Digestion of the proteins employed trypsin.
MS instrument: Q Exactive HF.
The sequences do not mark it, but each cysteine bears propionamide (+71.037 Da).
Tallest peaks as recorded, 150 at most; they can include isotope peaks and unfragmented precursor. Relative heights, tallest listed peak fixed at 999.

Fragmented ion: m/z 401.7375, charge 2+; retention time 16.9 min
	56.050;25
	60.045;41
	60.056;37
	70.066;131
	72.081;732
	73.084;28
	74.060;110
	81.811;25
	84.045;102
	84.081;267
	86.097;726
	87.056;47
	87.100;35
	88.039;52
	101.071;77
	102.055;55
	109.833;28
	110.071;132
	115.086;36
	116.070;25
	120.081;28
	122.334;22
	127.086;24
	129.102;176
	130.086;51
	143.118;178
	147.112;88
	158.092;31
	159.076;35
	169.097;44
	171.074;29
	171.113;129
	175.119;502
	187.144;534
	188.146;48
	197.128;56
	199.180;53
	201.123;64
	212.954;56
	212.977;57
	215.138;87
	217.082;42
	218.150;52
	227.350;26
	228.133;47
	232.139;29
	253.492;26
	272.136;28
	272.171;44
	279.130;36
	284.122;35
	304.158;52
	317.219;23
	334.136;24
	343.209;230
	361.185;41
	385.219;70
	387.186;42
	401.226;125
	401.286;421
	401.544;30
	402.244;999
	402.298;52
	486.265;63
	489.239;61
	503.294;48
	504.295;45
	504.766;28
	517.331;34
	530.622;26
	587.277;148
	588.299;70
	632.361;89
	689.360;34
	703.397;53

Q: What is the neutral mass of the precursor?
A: Multiplying (m/z − 1.00728) by 2 gives a neutral mass of 801.460 Da.

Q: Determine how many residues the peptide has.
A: 8 residues.

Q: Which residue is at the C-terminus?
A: Lysine, symbol K.

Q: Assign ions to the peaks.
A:
147.112 → y1 +K
218.150 → y2 +A
317.219 → y3 +V
517.331 → y5 +TV
632.361 → y6 +D
703.397 → y7 +A
171.113 → b2 +VA
387.186 → b4 +DT
129.102 → y1-H2O
130.086 → y1-NH3
201.123 → y2-NH3
143.118 → a2
72.081 → V immonium
74.060 → T immonium
84.081 → K-NH3 immonium
88.039 → D immonium
73.084 → V immonium iso1

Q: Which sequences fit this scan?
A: VADTVVAK (confidence 99%)

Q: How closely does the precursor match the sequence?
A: The theoretical m/z is 401.7371, which gives an error of +1.0 ppm.

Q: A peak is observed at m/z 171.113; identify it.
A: At m/z 171.113 the ion is b2, which denotes the first 2 residues (VA), charge 1+.